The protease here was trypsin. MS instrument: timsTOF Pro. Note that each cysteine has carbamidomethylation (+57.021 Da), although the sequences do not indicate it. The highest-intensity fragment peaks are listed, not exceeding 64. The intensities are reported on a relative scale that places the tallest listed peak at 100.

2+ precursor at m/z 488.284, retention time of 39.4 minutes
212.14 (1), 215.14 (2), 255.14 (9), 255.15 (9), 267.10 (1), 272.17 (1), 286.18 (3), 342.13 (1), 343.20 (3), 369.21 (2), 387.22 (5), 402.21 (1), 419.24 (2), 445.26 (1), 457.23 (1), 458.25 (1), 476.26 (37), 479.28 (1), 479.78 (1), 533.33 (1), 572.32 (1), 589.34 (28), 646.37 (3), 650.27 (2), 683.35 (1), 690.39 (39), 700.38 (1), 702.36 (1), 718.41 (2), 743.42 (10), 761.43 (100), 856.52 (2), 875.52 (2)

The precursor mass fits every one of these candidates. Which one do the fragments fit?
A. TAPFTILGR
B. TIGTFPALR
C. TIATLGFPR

TIATLGFPR, labeled C. Matches among the b and y ions: 0 for A, 2 for B and 9 for C.

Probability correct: 99%
Peak labels: 215.14 [b2+] | 255.15 [y2-NH3+] | 272.17 [y2+] | 286.18 [b3+] | 343.20 [internal-ATLG] | 369.21 [b4-H2O+] | 387.22 [b4+] | 402.21 [y3-NH3+] | 419.24 [y3+] | 458.25 [y4-H2O+] | 476.26 [y4+] | 479.28 [precursor-H2O++] | 479.78 [precursor-NH3++] | 572.32 [y5-NH3+] | 589.34 [y5+] | 690.39 [y6+] | 743.42 [y7-H2O+] | 761.43 [y7+]